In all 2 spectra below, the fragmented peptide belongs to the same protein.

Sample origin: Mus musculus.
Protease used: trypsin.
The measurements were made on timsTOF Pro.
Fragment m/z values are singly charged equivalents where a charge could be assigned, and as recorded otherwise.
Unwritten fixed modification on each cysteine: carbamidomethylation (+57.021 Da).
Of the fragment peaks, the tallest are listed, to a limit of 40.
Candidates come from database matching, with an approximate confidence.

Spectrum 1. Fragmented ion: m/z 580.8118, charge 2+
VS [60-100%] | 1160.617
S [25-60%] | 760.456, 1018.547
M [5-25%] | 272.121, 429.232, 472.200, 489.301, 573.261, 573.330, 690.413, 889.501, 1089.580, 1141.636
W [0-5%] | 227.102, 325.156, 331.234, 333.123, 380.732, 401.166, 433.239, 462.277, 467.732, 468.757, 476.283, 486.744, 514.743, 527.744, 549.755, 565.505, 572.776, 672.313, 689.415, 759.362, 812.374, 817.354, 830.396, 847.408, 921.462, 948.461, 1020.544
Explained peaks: 1160.617 [precursor], 1018.547 [y9], 760.456 [y7], 889.501 [y8], 489.301 [y5], 1089.580 [y10], 272.121 [b3], 472.200 [b5], 331.234 [y3], 401.166 [b4], 380.732 [y7(2+)], 689.415 [y6], 672.313 [b6], 830.396 [b8], 759.362 [b7], 812.374 [b8-18]
Suggested sequence: AAEEAK[+72.0211]SAIAK (prob. 90%)

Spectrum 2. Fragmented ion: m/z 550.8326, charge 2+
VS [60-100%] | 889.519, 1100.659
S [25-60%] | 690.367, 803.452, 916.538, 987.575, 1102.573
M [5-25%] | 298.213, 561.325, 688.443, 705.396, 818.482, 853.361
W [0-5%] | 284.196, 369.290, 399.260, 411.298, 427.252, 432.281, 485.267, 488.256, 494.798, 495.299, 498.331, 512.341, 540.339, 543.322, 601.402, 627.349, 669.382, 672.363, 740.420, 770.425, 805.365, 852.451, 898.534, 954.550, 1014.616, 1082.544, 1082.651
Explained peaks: 1100.659 [precursor], 916.538 [y7], 690.367 [y5], 803.452 [y6], 987.575 [y8], 561.325 [y4], 298.213 [b3], 411.298 [b4], 672.363 [y5-18], 954.550 [b8], 740.420 [b7], 432.281 [y3], 898.534 [y7-18], 669.382 [b6], 540.339 [b5]
Suggested sequence: IALLEEAK[+86.0368]K (prob. 90%)

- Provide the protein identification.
  Radixin (Rdx, P26043).

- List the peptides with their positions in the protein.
  AAEEAKSAIAK (395-405), IALLEEAKK (428-436).

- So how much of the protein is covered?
  The covered part amounts to 20 of 583 residues (3%).